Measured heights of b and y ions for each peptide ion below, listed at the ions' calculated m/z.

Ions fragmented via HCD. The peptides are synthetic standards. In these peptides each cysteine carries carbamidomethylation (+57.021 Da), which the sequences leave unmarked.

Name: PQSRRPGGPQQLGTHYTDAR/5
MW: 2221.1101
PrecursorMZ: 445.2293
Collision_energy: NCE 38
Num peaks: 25
175.119 24 y1
226.119 7 b2
246.156 100 y2
260.481 1 b7^3
279.488 12 b8^3
311.839 3 b9^3
313.180 2 b5^2
354.525 7 b10^3
361.183 5 y3
381.680 19 y6^2
390.217 3 b7^2
397.211 1 b11^3
418.728 83 b8^2
432.204 4 y7^2
460.715 12 y8^2
462.231 20 y4
467.254 14 b9^2
469.252 2 b4
531.284 42 b10^2
595.313 10 b11^2
625.294 40 y5
762.353 12 y6
836.449 2 b8
863.401 2 y7
920.422 4 y8

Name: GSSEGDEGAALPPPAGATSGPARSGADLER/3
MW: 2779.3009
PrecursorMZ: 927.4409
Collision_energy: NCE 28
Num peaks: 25
145.061 1 b2
175.119 7 y1
361.135 1 b4
417.246 13 y3
418.157 1 b5
533.184 1 b6
603.310 2 y5
658.831 1 y13^2
662.226 2 b7
719.248 1 b8
722.861 1 y15^2
747.363 1 y7
790.285 2 b9
806.906 4 y17^2
855.432 10 y18^2
861.322 3 b10
903.958 100 y19^2
960.500 13 y20^2
974.406 3 b11
996.019 11 y21^2
1031.537 3 y22^2
1060.048 8 y23^2
1124.569 2 y24^2
1182.083 1 y25^2
1210.594 1 y26^2

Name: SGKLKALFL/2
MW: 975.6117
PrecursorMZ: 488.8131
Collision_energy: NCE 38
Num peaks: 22
132.102 73 y1
145.061 23 b2
257.671 1 b5^2
273.156 41 b3
279.170 100 y2
293.190 8 b6^2
296.197 4 y5^2
349.732 14 b7^2
386.240 97 b4
392.254 3 y3
416.786 2 y7^2
423.266 3 b8^2
445.297 4 y8^2
463.292 2 y4
514.335 18 b5
585.372 47 b6
591.386 18 y5
698.456 40 b7
704.471 14 y6
832.565 2 y7
845.524 11 b8
889.587 1 y8